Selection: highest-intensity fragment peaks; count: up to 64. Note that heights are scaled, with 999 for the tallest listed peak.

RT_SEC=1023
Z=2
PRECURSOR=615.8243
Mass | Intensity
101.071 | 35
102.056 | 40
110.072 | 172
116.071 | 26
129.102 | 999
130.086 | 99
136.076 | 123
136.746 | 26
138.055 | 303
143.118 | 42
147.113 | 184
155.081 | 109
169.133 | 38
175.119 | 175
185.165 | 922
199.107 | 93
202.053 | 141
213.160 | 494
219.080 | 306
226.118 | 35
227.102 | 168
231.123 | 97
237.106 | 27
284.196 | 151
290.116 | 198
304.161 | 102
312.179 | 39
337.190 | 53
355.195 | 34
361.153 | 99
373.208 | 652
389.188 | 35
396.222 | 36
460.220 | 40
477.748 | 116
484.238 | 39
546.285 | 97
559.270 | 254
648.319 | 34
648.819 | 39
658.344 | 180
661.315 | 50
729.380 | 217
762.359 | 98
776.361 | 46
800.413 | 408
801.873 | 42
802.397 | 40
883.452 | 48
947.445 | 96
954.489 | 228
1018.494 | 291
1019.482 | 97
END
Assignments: {"y1-H2O": 129.102, "a2": 185.165, "y3": 373.208, "b2": 213.160, "y8": 800.413, "internal AM[Oxidation]": 219.080, "y10": 1018.494, "y5": 559.270, "y10-CH4SO": 954.489, "y7": 729.380, "internal AM[Oxidation]A": 290.116, "y1": 147.113, "y6": 658.344, "internal EP": 227.102, "b3": 284.196, "internal AM[Oxidation]AA": 361.153, "y1-NH3": 130.086, "y9": 947.445, "internal EP-CO": 199.107, "y9-CH4SO": 883.452, "imm. E": 102.056, "y4-H2O": 484.238, "internal VAM[Oxidation]A": 389.188, "y3-H2O": 355.195}
Plausible peptides:
1. LVAM[Oxidation]AAVGEPEK: 99%
Formula: C53H91N13O18S | Calculated mass: 1229.6326 Da

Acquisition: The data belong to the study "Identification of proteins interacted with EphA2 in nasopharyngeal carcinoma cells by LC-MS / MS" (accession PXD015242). Material from Homo sapiens was analysed. The enzyme used for digestion was trypsin. For these measurements the instrument was Q Exactive and fragmentation was done by HCD.